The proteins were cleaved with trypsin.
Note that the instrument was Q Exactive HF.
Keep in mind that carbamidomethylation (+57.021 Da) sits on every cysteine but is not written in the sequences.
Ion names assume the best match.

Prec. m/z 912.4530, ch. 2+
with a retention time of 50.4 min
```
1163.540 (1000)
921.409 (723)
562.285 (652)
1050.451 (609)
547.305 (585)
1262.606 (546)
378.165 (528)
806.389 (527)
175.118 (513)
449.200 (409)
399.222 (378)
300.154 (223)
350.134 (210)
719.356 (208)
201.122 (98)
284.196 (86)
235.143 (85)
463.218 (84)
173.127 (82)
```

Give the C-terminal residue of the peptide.
K, that is, lysine.

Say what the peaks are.
547.305: y5; 719.356: y7; 806.389: y8; 921.409: y9; 1050.451: y10; 1163.540: y11; 1262.606: y12; 378.165: b3; 449.200: b4; 562.285: b5; 235.143: a2; 173.127: int SL-CO; 201.122: int SL; 284.196: int ALV; 300.154: int DAL; 350.134: int YDA; 399.222: int DALV; 463.218: int YDAL

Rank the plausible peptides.
VYDALVLEDSGDSLAEK, secure, 99%

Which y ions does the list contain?
y5, y7, y8, y9, y10, y11 and y12.

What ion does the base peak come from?
At m/z 1163.540: y11, corresponding to the last 11 residues (LEDSGDSLAEK), charge 1+.

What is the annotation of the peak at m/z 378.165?
At m/z 378.165 the ion is b3, which denotes the first 3 residues (VYD), charge 1+.

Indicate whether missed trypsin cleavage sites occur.
No, none.